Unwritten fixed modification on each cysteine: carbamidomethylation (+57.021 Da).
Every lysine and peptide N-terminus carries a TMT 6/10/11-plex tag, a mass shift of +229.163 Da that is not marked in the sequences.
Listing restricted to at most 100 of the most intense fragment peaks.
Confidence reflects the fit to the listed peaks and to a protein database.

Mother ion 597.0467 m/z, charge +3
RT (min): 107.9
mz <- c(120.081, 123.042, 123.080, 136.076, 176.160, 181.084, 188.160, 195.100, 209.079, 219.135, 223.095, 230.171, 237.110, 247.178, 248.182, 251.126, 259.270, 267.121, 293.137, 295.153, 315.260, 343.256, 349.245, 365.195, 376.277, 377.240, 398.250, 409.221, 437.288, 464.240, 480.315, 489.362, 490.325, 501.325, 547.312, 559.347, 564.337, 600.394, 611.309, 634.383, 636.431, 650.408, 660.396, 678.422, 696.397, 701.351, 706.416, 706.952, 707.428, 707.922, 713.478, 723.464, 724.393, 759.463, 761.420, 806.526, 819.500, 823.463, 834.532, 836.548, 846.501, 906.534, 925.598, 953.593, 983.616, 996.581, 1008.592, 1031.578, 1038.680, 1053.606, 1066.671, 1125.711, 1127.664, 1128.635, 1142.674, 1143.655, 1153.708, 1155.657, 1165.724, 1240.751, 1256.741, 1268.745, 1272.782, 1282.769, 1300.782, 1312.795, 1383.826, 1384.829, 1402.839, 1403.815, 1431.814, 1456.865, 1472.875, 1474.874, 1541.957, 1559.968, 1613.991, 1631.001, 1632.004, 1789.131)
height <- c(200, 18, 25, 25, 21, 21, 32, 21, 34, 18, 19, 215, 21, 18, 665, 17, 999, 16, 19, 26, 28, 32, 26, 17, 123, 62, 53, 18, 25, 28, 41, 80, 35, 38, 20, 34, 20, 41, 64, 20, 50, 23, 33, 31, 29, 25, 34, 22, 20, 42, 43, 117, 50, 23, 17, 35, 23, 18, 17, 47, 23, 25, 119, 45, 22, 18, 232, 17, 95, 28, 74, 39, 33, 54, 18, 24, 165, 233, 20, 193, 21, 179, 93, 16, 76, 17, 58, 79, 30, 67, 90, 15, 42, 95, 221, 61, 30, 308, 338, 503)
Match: ISAVLLQ(deam)PFLTK, possible, 45%; LTRMIRTAGALK, unlikely, 10%; ISAVLLQPFLTK via the M+1 peak, unlikely, 5%; another sequence or form, possible, 40%
Marked peaks for the first candidate: 120.081 (immonium F) | 230.171 (cleaved tag) | 315.260 (a1+) | 343.256 (b1+) | 376.277 (y1+) | 501.325 (b3+) | 600.394 (b4+) | 713.478 (b5+) | 834.532 (y5+) | 1789.131 (precursor+)

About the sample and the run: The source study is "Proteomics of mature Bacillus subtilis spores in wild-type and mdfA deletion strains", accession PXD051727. The sample comes from Bacillus subtilis PY79. Experimental condition: strain: PY79; material: mature spores; extract: high pH reversed-phase peptide fraction; fraction: 8. Digest: trypsin. The data come from Orbitrap Fusion.